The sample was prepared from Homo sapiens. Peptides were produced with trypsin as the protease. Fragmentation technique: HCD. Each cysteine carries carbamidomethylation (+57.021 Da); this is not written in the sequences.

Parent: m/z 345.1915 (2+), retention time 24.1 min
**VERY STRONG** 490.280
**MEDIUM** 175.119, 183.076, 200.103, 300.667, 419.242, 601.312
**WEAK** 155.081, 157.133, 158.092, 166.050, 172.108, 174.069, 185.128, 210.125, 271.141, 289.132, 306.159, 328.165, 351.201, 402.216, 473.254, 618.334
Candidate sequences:
1. AQALMR: very strong, 99%
Theoretical neutral mass: 688.3690 Da; Matched intensity: 87%; Backbone bonds with an ion: 5 of 5; From protein: Dipeptidase 3 (DPEP3, Q9H4B8); Residues: 84-89; Organism: Homo sapiens; Order taken from the database: none
Peak identities: 157.133 -> int(AL-CO), 158.092 -> y1-NH3+, 172.108 -> a2+, 175.119 -> y1+, 183.076 -> b2-NH3+, 185.128 -> int(AL), 200.103 -> b2+, 271.141 -> b3+, 289.132 -> y2-NH3+, 306.159 -> y2+, 402.216 -> y3-NH3+, 419.242 -> y3+, 473.254 -> y4-NH3+, 490.280 -> y4+, 601.312 -> y5-NH3+, 618.334 -> y5+